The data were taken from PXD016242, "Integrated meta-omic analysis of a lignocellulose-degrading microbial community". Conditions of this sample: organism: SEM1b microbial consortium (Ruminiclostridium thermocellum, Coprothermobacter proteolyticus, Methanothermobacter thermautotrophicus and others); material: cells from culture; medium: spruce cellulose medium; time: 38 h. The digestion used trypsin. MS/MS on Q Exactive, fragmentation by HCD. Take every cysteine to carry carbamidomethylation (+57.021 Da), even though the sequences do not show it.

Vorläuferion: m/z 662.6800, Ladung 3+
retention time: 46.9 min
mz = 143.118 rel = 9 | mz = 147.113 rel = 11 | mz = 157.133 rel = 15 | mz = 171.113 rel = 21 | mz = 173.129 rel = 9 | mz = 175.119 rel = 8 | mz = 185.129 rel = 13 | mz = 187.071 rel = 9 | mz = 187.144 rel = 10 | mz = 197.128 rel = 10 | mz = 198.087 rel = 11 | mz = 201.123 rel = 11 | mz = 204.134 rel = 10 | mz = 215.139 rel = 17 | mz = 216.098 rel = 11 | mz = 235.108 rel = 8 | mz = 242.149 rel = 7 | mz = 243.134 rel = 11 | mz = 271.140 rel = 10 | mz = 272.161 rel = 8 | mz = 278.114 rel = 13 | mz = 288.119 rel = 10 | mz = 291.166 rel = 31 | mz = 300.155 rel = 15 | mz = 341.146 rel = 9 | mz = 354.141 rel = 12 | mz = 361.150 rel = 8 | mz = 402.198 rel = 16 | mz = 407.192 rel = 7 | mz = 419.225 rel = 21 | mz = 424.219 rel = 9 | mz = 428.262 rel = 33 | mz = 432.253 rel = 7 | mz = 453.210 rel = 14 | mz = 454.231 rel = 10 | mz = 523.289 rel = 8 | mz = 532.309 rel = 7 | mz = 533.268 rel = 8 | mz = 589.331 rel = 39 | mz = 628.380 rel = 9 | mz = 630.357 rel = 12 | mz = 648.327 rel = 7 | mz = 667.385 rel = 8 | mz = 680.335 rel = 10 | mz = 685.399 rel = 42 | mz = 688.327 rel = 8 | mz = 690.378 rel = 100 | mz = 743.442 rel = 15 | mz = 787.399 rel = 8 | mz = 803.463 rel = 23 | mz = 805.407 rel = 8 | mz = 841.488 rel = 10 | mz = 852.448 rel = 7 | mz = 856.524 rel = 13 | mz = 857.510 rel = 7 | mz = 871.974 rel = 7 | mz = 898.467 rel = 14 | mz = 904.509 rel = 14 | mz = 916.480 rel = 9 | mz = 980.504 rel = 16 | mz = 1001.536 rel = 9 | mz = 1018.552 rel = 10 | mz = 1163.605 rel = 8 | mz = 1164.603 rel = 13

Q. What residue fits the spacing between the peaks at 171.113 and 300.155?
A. Observed 129.042, residue mass 129.043, matched to glutamate (E).

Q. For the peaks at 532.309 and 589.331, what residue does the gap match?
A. Gap of 57.022 observed, consistent with residue mass 57.021 for glycine (G).

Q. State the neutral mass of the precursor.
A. From (m/z − 1.00728) × 3 we get 1985.018 Da.

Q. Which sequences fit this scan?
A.
  IGETASFVYNTITGIQSGK (0.99)

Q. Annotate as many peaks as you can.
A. 143.118 a2 | 147.113 y1 | 171.113 b2 | 187.071 int. GE | 187.144 int. TI-CO | 197.128 int. TI-H2O | 198.087 int. NT-H2O | 204.134 y2 | 215.139 int. TI | 216.098 int. NT | 235.108 int. SF | 242.149 int. IQ | 272.161 a3 | 278.114 int. YN | 288.119 int. GET | 291.166 y3 | 300.155 b3 | 402.198 y4-NH3 | 407.192 int. TASF | 419.225 y4 | 454.231 b5-H2O | 532.309 y5 | 589.331 y6 | 688.327 b7-H2O | 690.378 y7 | 787.399 b8-H2O | 803.463 y8 | 805.407 b8 | 904.509 y9 | 1018.552 y10 | 1163.605 y11-H2O

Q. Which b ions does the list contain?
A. b2, b3 and b8.

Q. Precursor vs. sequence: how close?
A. Computed m/z 662.6775, giving +3.8 ppm error.